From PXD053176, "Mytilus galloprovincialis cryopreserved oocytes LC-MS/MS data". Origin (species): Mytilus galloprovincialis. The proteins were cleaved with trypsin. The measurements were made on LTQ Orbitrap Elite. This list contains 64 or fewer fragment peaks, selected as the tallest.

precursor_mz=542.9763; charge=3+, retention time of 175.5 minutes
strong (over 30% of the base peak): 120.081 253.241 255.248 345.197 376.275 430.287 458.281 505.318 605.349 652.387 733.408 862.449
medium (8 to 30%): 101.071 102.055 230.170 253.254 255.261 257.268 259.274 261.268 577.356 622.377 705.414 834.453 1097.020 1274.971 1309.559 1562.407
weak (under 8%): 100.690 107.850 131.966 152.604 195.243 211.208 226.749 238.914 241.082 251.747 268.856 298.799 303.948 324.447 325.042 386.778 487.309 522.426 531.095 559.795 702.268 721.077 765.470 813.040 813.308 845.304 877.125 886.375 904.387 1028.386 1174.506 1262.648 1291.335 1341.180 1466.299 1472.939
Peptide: [TMT6plex]-DIFQEIFEK[TMT6plex]
How sure: 99%
Mods: a TMT 6/10/11-plex tag on the N-terminus and a TMT 6/10/11-plex tag on K9
Precursor error: +0.0 ppm
Backbone bonds with an ion: 8 of 8
Fragment ions: y1 = 376.28; y2 = 505.32; y3 = 652.39; y4 = 765.47; b1 = 345.20; b2 = 458.28; b3 = 605.35; b4 = 733.41; b5 = 862.45; y2-H2O = 487.31; a2 = 430.29; a3 = 577.36; a4 = 705.41; a5 = 834.45; Q immonium = 101.07; E immonium = 102.06; F immonium = 120.08; cleaved tag = 230.17